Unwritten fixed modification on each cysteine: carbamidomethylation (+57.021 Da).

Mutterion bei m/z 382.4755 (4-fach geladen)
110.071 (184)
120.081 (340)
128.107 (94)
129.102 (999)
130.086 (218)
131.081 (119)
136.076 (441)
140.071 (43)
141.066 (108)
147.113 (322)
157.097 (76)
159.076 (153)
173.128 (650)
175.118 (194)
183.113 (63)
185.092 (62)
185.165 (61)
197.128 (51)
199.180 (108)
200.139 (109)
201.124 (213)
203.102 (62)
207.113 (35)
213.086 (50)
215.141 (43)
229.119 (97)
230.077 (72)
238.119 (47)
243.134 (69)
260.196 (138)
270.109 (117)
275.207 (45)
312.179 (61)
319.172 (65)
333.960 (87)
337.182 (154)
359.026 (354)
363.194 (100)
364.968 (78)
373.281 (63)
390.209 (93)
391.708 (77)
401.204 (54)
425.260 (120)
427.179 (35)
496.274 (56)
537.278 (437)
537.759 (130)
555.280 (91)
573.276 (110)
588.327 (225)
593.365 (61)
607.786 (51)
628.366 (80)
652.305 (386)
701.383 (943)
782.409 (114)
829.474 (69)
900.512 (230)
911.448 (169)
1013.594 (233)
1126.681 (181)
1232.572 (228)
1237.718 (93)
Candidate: IGTELLAKPEEAKK
Confidence: 0.99
Next best: n/a
Modifications: none
Calculated mass: 1525.8716 Da
Matched intensity: 34%
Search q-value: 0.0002
Protein match: Enterochelin esterase (SAMN05444388_11735, A0A1M5VFJ6)
Protein positions: 468-481
Observed mass: 1525.873 Da
Peak assignments:
110.071 (184) "none"
120.081 (340) "none"
128.107 (94) "none"
129.102 (999) "y1-H2O"
130.086 (218) "y1-NH3"
131.081 (119) "none"
136.076 (441) "none"
140.071 (43) "none"
141.066 (108) "none"
147.113 (322) "y1"
157.097 (76) "none"
159.076 (153) "none"
173.128 (650) "none"
175.118 (194) "none"
183.113 (63) "none"
185.092 (62) "none"
185.165 (61) "none"
197.128 (51) "none"
199.180 (108) "none"
200.139 (109) "none"
201.124 (213) "none"
203.102 (62) "none"
207.113 (35) "none"
213.086 (50) "none"
215.141 (43) "none"
229.119 (97) "none"
230.077 (72) "none"
238.119 (47) "none"
243.134 (69) "none"
260.196 (138) "none"
270.109 (117) "none"
275.207 (45) "y2"
312.179 (61) "none"
319.172 (65) "none"
333.960 (87) "none"
337.182 (154) "none"
359.026 (354) "none"
363.194 (100) "none"
364.968 (78) "none"
373.281 (63) "none"
390.209 (93) "none"
391.708 (77) "none"
401.204 (54) "b4"
425.260 (120) "none"
427.179 (35) "int(PEEA)"
496.274 (56) "b5-H2O"
537.278 (437) "none"
537.759 (130) "none"
555.280 (91) "int(PEEAK)"
573.276 (110) "none"
588.327 (225) "none"
593.365 (61) "none"
607.786 (51) "none"
628.366 (80) "y11(2+)"
652.305 (386) "none"
701.383 (943) "y6"
782.409 (114) "none"
829.474 (69) "y7"
900.512 (230) "y8"
911.448 (169) "none"
1013.594 (233) "y9"
1126.681 (181) "y10"
1232.572 (228) "none"
1237.718 (93) "y11-H2O"

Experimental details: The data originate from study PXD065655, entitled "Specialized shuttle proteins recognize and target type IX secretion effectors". The sample comes from Flavobacterium johnsoniae. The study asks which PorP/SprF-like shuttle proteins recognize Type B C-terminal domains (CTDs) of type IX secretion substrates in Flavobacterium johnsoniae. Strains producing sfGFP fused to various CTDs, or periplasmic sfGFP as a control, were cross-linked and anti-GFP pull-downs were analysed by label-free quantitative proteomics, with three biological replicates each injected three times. Experimental condition: strain: CJ1827 (streptomycin-resistant derivative of ATCC 17061); material: cell lysate; medium: Casitone Yeast Extract (CYE); extract: anti-GFP co-immunoprecipitation after DSSO cross-linking. Protease: trypsin. For these measurements the instrument was Q Exactive Plus. The software merged each recognised isotope cluster into one peak at charge 1.